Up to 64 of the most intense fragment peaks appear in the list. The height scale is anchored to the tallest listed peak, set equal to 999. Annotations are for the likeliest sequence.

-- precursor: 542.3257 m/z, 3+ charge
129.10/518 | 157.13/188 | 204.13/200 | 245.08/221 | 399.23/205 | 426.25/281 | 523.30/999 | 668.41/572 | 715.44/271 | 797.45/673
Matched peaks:
y1-H2O 129.10
y2 204.13
int. DE 245.08
b7++ 399.23
b6 668.41
y7 715.44
b7 797.45
Candidate: RVVVVDELPTSLIGK
Reliability: 0.90
PTMs: none; Monoisotopic mass: 1623.9560 Da; Precursor error: -0.4 ppm; Intensity explained: 64%; Backbone bonds with an ion: 4 of 14; Observed mass: 1623.955 Da; Stretches of unproven order: R1-D6, P9-I13, G14-K15

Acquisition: The sample was prepared from Microbacterium sp. LEw-1055. Recorded for this sample: strain: Viu22. The protease here was trypsin. Run on Q Exactive HF.